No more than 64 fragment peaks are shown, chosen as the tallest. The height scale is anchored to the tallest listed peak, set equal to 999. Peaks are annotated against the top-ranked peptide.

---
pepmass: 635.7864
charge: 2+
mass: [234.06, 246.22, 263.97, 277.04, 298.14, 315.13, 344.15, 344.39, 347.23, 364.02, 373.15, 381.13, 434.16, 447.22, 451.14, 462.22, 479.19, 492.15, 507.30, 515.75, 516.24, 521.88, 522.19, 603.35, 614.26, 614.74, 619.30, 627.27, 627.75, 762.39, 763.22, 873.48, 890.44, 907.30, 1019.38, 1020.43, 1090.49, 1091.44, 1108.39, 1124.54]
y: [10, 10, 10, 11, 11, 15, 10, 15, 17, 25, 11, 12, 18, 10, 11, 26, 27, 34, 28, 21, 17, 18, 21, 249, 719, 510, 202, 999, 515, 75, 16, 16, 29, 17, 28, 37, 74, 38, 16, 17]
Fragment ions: 347.23 y3, 462.22 y4, 762.39 y7, 890.44 y8, 1090.49 y10, 492.15 b4-NH3, 1020.43 b9-NH3, 627.27 prec-H2O^2, 627.75 prec-NH3^2, 763.22 y7 13C, 1091.44 y10 13C
Best hit: (+43.01)-HAEQGDQDLSK
Posterior probability: 75%

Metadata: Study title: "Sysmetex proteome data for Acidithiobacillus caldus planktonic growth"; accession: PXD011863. Species sampled: Acidithiobacillus caldus. The sample: material: planktonic cells. Peptides were produced with trypsin as the protease. Recorded on LTQ Orbitrap Elite. Low-resolution MS/MS; allow 0.5 m/z on fragment masses.